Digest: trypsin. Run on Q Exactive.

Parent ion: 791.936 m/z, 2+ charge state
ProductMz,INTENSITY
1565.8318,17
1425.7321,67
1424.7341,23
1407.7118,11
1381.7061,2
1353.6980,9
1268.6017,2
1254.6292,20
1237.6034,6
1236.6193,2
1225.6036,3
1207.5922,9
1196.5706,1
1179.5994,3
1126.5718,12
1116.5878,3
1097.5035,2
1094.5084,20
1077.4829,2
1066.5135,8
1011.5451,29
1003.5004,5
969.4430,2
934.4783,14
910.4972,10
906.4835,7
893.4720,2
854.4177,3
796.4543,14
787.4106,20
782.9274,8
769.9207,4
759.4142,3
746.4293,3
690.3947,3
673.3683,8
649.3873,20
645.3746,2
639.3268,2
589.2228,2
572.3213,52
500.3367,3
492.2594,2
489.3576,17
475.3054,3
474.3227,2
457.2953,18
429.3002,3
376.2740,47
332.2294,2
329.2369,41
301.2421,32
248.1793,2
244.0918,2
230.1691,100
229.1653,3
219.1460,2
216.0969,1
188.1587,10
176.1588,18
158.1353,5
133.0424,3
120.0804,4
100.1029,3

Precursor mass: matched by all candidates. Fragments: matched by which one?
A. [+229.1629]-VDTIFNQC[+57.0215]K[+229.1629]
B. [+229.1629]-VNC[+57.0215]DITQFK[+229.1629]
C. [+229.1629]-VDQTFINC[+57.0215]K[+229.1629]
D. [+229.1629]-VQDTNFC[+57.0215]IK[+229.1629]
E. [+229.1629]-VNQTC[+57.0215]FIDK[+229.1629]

Selected: D, [+229.1629]-VQDTNFC[+57.0215]IK[+229.1629]. b and y ions matched to peaks: 4 for A, 4 for B, 8 for C, 16 for D and 4 for E.

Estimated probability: 0.99
Matched peaks: y1 = 376.2740, y2 = 489.3576, y3 = 649.3873, y4 = 796.4543, y5 = 910.4972, y6 = 1011.5451, y7 = 1126.5718, y8 = 1254.6292, b1 = 329.2369, b2 = 457.2953, b3 = 572.3213, b4 = 673.3683, b5 = 787.4106, b6 = 934.4783, b7 = 1094.5084, b8 = 1207.5922, y5-NH3 = 893.4720, y8-H2O = 1236.6193, y8-NH3 = 1237.6034, b7-NH3 = 1077.4829, a1 = 301.2421, a2 = 429.3002, a4 = 645.3746, a5 = 759.4142, a6 = 906.4835, a7 = 1066.5135, a8 = 1179.5994, p-H2O++ = 782.9274, internal TN = 216.0969, internal QD = 244.0918, imm. F = 120.0804, imm. C(cam) = 133.0424, cleaved tag = 230.1691